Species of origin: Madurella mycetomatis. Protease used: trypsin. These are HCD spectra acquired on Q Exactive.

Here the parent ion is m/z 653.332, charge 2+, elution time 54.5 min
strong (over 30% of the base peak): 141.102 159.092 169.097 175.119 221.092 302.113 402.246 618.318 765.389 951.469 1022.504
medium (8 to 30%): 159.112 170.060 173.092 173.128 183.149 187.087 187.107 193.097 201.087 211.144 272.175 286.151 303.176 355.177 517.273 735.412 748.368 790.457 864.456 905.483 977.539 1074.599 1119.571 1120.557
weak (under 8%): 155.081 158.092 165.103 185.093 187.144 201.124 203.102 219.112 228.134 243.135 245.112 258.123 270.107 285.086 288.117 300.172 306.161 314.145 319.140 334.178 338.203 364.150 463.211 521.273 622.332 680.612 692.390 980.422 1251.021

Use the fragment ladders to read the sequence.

The precursor ion at m/z 653.332 carries charge 2+, so its neutral mass is 1304.649 Da.

Reading from the C-terminal end, the y series starts at water plus a proton (19.018):
y1 175.119: +156.101 = R
y2 303.176: +128.057 = Q
y3 402.246: +99.070 = V
y4 517.273: +115.027 = D
y5 618.318: +101.045 = T
y6 765.389: +147.071 = F
y7 951.469: +186.080 = W
y8 1022.504: +71.035 = A
y9 1119.571: +97.067 = P
Gap between the last y ion and the whole peptide (MH+): 186.09 = possibly W, or S + V

Reading, N- to C-terminus: (186.09 Da)PAWFTDVQR (unresolved stretches are given as masses).

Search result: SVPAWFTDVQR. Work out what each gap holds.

186.09: SV, 186.100 by calculation
The whole peptide comes to 1304.651 Da, against 1304.649 measured.

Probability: 99%
Annotation: y1 175.12, y2 303.18, y3 402.25, y4 517.27, y5 618.32, y6 765.39, y7 951.47, y8 1022.50, y9 1119.57, b2 187.11, y1-NH3 158.09, y2-NH3 286.15, y6-NH3 748.37, b2-H2O 169.10, a2 159.11, int VQ 228.13, int AW 258.12, int PAW 355.18, int FTD 364.15, immonium W 159.09